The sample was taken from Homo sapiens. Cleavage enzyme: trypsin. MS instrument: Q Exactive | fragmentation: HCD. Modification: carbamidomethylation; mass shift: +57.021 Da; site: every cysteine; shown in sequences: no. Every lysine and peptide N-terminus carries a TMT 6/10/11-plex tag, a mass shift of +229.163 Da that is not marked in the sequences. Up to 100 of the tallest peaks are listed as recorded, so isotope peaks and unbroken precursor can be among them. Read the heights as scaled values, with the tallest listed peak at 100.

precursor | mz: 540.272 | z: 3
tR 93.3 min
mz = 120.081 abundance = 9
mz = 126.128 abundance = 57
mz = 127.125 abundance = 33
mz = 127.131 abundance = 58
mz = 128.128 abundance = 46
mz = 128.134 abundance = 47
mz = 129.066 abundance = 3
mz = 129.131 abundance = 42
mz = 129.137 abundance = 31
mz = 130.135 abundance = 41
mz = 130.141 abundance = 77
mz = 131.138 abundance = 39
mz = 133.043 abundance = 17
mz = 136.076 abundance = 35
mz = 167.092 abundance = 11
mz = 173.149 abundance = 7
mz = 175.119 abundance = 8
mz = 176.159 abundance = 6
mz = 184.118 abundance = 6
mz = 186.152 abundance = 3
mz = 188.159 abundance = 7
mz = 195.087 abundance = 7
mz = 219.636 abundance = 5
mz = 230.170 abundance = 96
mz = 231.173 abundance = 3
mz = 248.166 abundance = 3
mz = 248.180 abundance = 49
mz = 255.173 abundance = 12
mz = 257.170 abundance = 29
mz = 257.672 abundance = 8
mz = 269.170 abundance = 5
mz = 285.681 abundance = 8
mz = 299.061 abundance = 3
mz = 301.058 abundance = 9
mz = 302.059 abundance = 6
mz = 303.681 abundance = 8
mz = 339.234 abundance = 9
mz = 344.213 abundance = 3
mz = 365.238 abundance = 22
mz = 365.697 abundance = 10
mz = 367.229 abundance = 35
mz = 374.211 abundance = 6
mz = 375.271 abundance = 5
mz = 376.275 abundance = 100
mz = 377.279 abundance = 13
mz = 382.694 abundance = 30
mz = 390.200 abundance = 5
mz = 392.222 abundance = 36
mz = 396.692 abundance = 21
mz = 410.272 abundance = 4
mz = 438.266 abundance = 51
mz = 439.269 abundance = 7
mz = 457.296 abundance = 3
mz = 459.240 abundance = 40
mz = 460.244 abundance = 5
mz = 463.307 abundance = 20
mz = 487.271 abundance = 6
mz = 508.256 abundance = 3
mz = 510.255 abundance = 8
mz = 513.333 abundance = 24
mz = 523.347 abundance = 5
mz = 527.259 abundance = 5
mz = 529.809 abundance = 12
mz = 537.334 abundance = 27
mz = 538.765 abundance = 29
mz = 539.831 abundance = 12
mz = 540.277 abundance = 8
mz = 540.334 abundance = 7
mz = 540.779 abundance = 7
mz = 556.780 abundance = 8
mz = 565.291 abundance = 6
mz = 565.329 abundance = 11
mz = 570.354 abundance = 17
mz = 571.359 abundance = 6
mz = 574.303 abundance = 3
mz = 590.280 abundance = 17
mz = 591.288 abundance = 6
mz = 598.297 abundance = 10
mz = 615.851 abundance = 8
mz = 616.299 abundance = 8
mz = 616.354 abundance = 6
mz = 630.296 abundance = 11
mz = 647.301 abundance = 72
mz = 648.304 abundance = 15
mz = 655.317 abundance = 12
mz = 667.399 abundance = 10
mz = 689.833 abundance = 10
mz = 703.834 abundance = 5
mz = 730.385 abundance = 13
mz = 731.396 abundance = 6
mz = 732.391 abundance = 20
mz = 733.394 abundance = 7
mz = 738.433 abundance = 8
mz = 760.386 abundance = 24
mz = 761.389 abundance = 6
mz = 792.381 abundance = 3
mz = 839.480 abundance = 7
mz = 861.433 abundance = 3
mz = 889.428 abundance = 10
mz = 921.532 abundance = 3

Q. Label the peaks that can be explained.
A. 126.128: reporter | 127.125: reporter | 127.131: reporter | 128.128: reporter | 128.134: reporter | 129.131: reporter | 129.137: reporter | 130.135: reporter | 130.141: reporter | 131.138: reporter | 133.043: imm C(cam) | 230.170: cleaved tag | 231.173: cleaved tag isotope | 257.170: y(2)(2+) | 257.672: y(2)(2+) isotope | 285.681: y(3)(2+) | 344.213: b(1) | 365.697: y(4)(2+) | 376.275: y(1) | 377.279: y(1) isotope | 459.240: b(2) | 460.244: b(2) isotope | 513.333: y(2) | 540.277: precursor(3+) | 570.354: y(3) | 571.359: y(3) isotope | 590.280: b(3) | 591.288: b(3) isotope | 647.301: b(4) | 648.304: b(4) isotope | 730.385: y(4) | 732.391: a(5) | 733.394: a(5) isotope | 760.386: b(5) | 761.389: b(5) isotope | 861.433: a(6) | 889.428: b(6)

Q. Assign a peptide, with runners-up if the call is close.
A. NDMGLECGHK
Assignment confidence: 0.99

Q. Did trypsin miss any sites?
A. None present.